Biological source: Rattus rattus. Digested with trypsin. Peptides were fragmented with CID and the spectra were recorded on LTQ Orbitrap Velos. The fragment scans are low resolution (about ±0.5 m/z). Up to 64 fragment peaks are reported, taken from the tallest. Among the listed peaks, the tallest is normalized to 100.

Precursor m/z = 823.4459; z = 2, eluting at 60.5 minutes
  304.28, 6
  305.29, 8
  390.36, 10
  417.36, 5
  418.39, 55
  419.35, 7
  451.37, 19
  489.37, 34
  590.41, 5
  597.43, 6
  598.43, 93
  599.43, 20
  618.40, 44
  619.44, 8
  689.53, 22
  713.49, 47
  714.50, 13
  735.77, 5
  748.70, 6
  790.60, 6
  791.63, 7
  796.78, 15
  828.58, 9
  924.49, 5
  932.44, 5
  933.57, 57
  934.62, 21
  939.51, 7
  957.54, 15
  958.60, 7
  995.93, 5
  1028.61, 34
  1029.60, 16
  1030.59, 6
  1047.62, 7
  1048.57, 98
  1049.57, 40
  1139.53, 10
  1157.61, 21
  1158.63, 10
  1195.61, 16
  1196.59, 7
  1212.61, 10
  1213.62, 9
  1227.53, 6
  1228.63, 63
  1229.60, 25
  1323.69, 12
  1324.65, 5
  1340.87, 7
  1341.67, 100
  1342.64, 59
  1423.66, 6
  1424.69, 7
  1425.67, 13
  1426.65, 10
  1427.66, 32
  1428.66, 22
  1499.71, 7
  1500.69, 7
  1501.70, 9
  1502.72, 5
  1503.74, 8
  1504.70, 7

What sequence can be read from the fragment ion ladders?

Precursor at m/z 823.4459 and 2+, hence neutral mass 1644.877 Da.

Start at 19.018 (water plus a proton) and follow the y series from the C-terminus:
y1 451.37: +432.35 = K(+304.21)
y2 598.43: +147.06 = F
y3 713.49: +115.06 = D
y4 828.58: +115.09 = D
y5 957.54: +128.96 = E
y6 1028.61: +71.07 = A
y7 1157.61: +129.00 = E
y8 1228.63: +71.02 = A
From the last y ion to the whole peptide (MH+): 417.25 = L/I with the terminal +304.21

From a start of one proton (1.007), the b ions read from the N-terminal end:
b1 418.39: +417.38 = L/I with the terminal +304.21
b2 489.37: +70.98 = A
b3 618.40: +129.03 = E
b4 689.53: +71.13 = A
b6 933.57: +244.04 = tentatively D + E, or F + P, or L/I + M, or M(+15.99) + P, order unknown
b7 1048.57: +115.00 = D
b8 1195.61: +147.04 = F
Gap between the last b ion and the whole peptide (MH+, less water): 432.26 = K(+304.21)

matched_peptide = (itraq8)-LAEAEDDFK(itraq8); calculated_mass = 1644.882 Da. The steps do not tell L from I, so the letters chosen there are not shown by the ladders.

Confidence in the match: firm, 99%
Peak identities: a(1) at 390.36, b(1) at 418.39, b(1) isotope at 419.35, y(1) at 451.37, b(2) at 489.37, a(3) at 590.41, y(2) at 598.43, y(2) isotope at 599.43, b(3) at 618.40, b(3) isotope at 619.44, b(4) at 689.53, y(3) at 713.49, y(3) isotope at 714.50, a(5) at 790.60, y(4) at 828.58, b(6) at 933.57, b(6) isotope at 934.62, y(5)-H2O at 939.51, y(5) at 957.54, y(5) isotope at 958.60, y(6) at 1028.61, y(6) isotope at 1029.60, b(7) at 1048.57, b(7) isotope at 1049.57, y(7)-H2O at 1139.53, y(7) at 1157.61, y(7) isotope at 1158.63, b(8) at 1195.61, b(8) isotope at 1196.59, y(8) at 1228.63, y(8) isotope at 1229.60